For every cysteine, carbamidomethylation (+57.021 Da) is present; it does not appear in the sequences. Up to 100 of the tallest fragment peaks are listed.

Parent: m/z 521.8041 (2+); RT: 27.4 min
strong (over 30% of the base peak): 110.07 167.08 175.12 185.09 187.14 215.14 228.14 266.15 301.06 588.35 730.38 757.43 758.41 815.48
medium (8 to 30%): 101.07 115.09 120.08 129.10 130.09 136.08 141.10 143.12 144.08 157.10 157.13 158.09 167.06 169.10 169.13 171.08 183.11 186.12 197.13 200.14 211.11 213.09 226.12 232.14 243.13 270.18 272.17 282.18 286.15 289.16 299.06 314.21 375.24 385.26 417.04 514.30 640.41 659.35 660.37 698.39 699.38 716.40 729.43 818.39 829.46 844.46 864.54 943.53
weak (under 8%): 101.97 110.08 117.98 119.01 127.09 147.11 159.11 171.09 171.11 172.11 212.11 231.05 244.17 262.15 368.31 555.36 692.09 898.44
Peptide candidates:
1. LNVQGGVLSR (0.99)
Chemical formula: C44H79N15O14; Mass error: +0.5 ppm; Bond coverage: 6 of 9; Precursor neutral mass: 1041.594 Da; Residues whose order the peaks leave open: L1-N2, G5-V7
Peak assignments: 101.07 immonium Q, 158.09 y(1)-NH3, 175.12 y(1), 200.14 a(2), 211.11 b(2)-NH3, 228.14 b(2), 262.15 y(2), 270.18 internal GVL, 375.24 y(3), 514.30 y(5)-NH3, 588.35 y(6), 698.39 y(7)-H2O, 699.38 y(7)-NH3, 716.40 y(7), 815.48 y(8)

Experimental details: organism=Mycobacterium tuberculosis. Recorded for this sample: material: cells; medium: Middlebrook 7H9 with OADC; extract: whole-cell lysate, in-gel trypsin digest. Enzyme: trypsin. What were the spectra measured on? Q Exactive.